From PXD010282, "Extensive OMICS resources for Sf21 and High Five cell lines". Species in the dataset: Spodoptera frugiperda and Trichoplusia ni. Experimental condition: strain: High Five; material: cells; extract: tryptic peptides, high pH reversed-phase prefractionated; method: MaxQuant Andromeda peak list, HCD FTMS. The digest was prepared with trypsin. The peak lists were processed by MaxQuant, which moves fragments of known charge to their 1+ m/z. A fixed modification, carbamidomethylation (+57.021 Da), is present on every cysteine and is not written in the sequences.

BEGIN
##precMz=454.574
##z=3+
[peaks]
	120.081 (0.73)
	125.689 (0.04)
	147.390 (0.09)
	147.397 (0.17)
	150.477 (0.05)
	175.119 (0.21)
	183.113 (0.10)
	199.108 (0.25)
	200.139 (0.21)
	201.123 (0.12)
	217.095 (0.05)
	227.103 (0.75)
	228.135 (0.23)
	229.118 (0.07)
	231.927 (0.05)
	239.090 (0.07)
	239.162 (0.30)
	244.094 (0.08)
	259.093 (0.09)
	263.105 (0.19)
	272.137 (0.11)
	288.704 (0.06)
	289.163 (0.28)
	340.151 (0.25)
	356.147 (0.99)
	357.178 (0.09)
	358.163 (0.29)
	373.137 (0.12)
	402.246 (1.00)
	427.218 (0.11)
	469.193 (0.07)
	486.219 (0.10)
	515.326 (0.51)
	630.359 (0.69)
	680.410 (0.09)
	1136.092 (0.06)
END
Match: LNEEVFDIINR
Est. probability: 0.99
Mods: none
Chemical formula: C60H96N16O20
Calculated monoisotopic mass: 1360.6987 Da
Cleavages seen: 8 of 10
Stretches of unproven order: L1-N2, V5-F6
Annotation: 120.08 imm. F, 175.12 y_1, 200.14 a_2, 201.12 internal EV-CO, 228.14 b_2, 229.12 internal EV, 244.09 internal NE, 259.09 internal EE, 263.11 internal FD, 272.14 y_2-NH3, 289.16 y_2, 340.15 b_3-NH3, 357.18 b_3, 358.16 internal EEV, 373.14 internal NEE, 402.25 y_3, 469.19 b_4-NH3, 486.22 b_4, 515.33 y_4, 630.36 y_5